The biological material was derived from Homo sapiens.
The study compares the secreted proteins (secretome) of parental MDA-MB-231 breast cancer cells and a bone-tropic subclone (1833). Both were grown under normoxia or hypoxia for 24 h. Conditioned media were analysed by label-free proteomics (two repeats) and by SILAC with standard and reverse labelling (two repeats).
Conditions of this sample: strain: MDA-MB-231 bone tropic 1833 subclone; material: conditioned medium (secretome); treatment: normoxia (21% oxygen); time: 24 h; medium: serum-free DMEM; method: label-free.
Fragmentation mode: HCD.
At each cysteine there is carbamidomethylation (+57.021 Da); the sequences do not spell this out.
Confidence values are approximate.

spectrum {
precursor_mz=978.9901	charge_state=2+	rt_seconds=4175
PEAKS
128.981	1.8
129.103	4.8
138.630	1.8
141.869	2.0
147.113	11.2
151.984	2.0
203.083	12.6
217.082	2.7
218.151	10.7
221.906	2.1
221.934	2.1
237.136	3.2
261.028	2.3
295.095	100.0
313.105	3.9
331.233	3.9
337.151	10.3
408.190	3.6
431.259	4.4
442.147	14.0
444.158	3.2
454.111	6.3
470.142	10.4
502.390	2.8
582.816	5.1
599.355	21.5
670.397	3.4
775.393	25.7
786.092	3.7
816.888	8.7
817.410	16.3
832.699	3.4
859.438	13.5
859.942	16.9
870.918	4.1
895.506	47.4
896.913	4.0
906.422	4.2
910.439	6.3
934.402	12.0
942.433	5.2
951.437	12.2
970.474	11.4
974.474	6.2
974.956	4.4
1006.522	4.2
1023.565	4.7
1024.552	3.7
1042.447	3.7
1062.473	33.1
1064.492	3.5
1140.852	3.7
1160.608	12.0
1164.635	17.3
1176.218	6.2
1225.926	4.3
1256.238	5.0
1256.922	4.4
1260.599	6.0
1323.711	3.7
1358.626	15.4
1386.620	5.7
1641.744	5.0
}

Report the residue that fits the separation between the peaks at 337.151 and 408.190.
Here the gap is 71.039, a match for alanine (A) with its residue mass of 71.037.

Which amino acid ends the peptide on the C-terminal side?
Lysine (K).

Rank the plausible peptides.
[Gln->pyro-Glu]-QQPAPEYHQPQAPANVAK
Posterior probability: 0.90
Next best: none

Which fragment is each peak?
895.506,y9
1062.473,b9
775.393,y14++
599.355,y6
859.942,y16++ iso1
1358.626,b12
859.438,y16++
934.402,b8
1160.608,y11
970.474,prec-NH3++
147.113,y1
218.151,y2
337.151,b3
129.103,y1-H2O
1023.565,y10
431.259,y4
1006.522,y10-NH3
896.913,b17-H2O++
408.190,b4
670.397,y7